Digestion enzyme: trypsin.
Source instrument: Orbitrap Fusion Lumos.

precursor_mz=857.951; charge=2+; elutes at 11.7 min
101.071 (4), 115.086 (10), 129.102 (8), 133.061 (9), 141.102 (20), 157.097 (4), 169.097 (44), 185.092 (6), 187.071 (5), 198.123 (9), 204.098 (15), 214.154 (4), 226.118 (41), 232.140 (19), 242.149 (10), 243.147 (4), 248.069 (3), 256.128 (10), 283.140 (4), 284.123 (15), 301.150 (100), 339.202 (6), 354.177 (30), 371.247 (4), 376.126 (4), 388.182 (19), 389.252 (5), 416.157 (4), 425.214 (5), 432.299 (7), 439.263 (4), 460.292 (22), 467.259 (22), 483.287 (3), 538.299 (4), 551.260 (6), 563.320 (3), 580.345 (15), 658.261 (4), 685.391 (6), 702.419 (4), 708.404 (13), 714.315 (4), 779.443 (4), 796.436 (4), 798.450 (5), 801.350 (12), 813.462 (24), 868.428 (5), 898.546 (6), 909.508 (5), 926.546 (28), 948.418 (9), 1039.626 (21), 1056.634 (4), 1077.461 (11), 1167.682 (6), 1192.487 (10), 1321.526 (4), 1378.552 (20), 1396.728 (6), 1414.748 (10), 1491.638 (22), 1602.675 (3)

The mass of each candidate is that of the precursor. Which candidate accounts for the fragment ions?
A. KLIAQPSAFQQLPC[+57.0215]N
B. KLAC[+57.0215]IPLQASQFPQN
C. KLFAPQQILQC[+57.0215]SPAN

Selected: C, KLFAPQQILQC[+57.0215]SPAN. Match counts for b and y ions: 1 for A, 1 for B and 11 for C.

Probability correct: 0.99
Identified fragments:
ion	m/z
y3	301.150
internal AP	169.097
internal PQ	226.118
internal PQQ	354.177
b8	926.546
b7	813.462
internal PQQI	467.259
b4	460.292
b9	1039.626
internal AP-CO	141.102
y4	388.182
y2	204.098
y3-NH3	284.123
internal PQQIL	580.345
internal PQQILQ	708.404
b12	1414.748
internal SPA	256.128
internal QI	242.149
internal PQ-CO	198.123
y1	133.061
a4	432.299
internal SP	185.092
a8	898.546
b10	1167.682
b12-H2O	1396.728
y2-NH3	187.071
internal APQQ	425.214
b3	389.252
b8-NH3	909.508
y6-H2O	658.261
b3-H2O	371.247
Imm-Q	101.071
internal C[+57.0215]SPA	416.157
internal SP-CO	157.097
b7-NH3	796.436
internal QC[+57.0215]S	376.126
internal QI-CO	214.154
y3-H2O	283.140
internal C[+57.0215]S	248.069